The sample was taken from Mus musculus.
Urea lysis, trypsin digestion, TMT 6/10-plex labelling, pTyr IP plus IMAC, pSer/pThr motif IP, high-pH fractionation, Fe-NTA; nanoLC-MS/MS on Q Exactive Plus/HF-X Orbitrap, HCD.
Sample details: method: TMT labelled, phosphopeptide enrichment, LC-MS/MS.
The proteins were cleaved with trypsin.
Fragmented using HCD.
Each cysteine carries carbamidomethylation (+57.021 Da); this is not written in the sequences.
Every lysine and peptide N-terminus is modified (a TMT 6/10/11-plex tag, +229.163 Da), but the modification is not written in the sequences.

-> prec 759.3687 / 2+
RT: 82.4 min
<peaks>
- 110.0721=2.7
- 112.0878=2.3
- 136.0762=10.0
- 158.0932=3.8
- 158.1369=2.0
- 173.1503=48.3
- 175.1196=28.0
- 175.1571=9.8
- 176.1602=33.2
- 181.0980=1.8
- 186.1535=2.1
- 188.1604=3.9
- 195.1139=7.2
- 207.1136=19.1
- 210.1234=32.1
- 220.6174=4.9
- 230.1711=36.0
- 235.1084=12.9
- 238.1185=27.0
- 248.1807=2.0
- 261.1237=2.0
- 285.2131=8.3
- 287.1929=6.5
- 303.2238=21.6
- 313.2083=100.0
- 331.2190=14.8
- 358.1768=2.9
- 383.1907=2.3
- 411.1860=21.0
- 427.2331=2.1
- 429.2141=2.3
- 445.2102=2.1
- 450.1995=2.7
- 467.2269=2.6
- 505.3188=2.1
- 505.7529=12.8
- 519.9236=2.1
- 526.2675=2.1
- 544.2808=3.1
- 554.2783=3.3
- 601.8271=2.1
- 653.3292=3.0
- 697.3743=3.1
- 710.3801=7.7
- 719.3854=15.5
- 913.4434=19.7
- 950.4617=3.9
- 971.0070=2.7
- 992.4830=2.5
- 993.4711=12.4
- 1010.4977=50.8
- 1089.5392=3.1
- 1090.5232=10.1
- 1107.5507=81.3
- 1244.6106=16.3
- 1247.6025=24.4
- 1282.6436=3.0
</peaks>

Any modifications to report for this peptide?
Yes, the peptide is modified: phosphorylation on T1.

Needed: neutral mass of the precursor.
The expression (m/z − 1.00728) × 2 evaluates to 1516.723 Da.

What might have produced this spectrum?
T[Phospho]PPPYSVYER
Match confidence: almost certain, 99%

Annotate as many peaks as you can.
m/z 175.1196: y_1
m/z 467.2269: y_3
m/z 653.3292: y_5
m/z 913.4434: y_7
m/z 1010.4977: y_8
m/z 505.7529: y_8++
m/z 1107.5507: y_9
m/z 554.2783: y_9++
m/z 411.1860: b_1
m/z 158.0932: y_1-NH3
m/z 450.1995: y_3-NH3
m/z 992.4830: y_8-H2O
m/z 993.4711: y_8-NH3
m/z 1089.5392: y_9-H2O
m/z 1090.5232: y_9-NH3
m/z 383.1907: a_1
m/z 710.3801: p-H3PO4++
m/z 358.1768: int(PPY)
m/z 445.2102: int(PPYS)
m/z 544.2808: int(PPYSV)
m/z 112.0878: imm R-NH3
m/z 136.0762: imm Y
m/z 230.1711: intact tag

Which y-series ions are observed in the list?
y1, y3, y5, y7, y8 and y9.

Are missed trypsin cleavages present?
None present.

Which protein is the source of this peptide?
Dedicator of cytokinesis protein 4 (Dock4, P59764), residues 1911 to 1920.

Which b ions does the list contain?
b1.